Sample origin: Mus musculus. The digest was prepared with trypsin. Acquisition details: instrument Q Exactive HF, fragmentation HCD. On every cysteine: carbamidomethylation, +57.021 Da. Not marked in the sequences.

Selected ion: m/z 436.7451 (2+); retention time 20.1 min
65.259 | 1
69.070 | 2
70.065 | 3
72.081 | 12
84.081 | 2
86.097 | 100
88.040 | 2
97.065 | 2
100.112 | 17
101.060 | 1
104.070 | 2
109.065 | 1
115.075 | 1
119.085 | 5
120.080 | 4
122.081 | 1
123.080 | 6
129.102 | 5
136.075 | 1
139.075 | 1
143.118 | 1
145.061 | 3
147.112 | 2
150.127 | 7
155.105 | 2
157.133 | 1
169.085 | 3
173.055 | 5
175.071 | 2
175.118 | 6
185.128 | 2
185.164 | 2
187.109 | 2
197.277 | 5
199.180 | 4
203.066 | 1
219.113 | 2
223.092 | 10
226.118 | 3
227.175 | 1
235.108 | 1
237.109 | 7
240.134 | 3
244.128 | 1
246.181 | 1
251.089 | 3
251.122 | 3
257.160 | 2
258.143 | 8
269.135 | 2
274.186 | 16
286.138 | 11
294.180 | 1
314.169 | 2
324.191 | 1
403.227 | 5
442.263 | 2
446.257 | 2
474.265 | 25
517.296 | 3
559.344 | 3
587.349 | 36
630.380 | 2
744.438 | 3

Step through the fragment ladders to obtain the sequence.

Charge 2+ and m/z 436.7451 put the neutral mass of the precursor at 871.476 Da.

The y ladder begins at 19.018 (water plus a proton) and is read from the C-terminus:
y1 175.118: +156.100 = R
y2 274.186: +99.068 = V
y3 403.227: +129.041 = E
y4 474.265: +71.038 = A
y5 587.349: +113.084 = L/I
Last y -> MH+ (whole peptide): 285.13 = a gap that may be E + R, or V + W (this step gives no order)

Stepping through the b ions from the N-terminus, beginning from a proton (1.007):
b2 173.055: +172.048 = a gap that may be D + G (this step gives no order)
b3 286.138: +113.083 = L/I

So far the sequence reads [172.048]LLAEVR, with masses in place of the unread parts. Read L as L or I.

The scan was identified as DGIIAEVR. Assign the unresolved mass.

172.048 Da is DG, whose residues add up to 172.048.
Total: 871.476 Da calculated, 871.476 Da from the precursor.

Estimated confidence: 0.99
Fragment matches: 72.081 [Imm-V], 86.097 [Imm-L/I], 88.040 [a1], 145.061 [a2], 157.133 [IA-CO internal], 173.055 [b2], 175.118 [y1], 185.128 [IA internal], 199.180 [II-CO internal], 227.175 [II internal], 257.160 [y2-NH3], 258.143 [a3], 274.186 [y2], 286.138 [b3], 294.180 [y5++], 314.169 [IAE internal], 403.227 [y3], 474.265 [y4], 587.349 [y5]